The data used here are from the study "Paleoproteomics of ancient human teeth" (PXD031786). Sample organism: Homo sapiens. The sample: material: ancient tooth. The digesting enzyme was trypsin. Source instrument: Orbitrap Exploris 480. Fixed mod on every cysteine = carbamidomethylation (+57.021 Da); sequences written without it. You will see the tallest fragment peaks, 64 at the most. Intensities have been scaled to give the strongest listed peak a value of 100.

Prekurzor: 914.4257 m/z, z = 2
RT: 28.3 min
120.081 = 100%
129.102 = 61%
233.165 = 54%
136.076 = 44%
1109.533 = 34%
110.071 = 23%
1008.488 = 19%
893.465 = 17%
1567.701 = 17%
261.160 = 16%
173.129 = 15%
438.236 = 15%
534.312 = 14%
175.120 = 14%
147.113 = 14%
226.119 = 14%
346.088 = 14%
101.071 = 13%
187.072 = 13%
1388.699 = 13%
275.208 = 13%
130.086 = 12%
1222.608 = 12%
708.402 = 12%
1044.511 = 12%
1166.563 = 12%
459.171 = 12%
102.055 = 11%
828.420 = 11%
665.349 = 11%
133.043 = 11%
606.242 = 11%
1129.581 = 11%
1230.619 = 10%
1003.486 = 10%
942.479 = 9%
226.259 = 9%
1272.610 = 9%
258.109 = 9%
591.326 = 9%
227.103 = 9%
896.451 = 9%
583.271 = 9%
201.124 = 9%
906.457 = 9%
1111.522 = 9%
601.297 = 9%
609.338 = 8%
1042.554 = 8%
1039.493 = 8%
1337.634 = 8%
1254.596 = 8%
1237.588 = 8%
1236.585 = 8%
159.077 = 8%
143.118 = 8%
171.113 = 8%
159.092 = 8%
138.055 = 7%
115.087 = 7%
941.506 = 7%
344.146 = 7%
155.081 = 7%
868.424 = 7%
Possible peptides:
1) FLDDDLTDDIMCVKK, confident
Formula: C78H126N18O28S2; Calculated monoisotopic mass: 1826.8430 Da; Error: -3.4 ppm
Assigned peaks:
y1+: 147.113
y2+: 275.208
y4+: 534.312
y5+: 665.349
y7+: 893.465
y8+: 1008.488
y9+: 1109.533
y10+: 1222.608
y11+: 1337.634
y13+: 1567.701
b2+: 261.160
b5+: 606.242
y1-H2O+: 129.102
y1-NH3+: 130.086
a2+: 233.165
internal LDD: 344.146
internal DDD: 346.088
internal LDDD: 459.171
F immonium: 120.081
C(cam) immonium: 133.043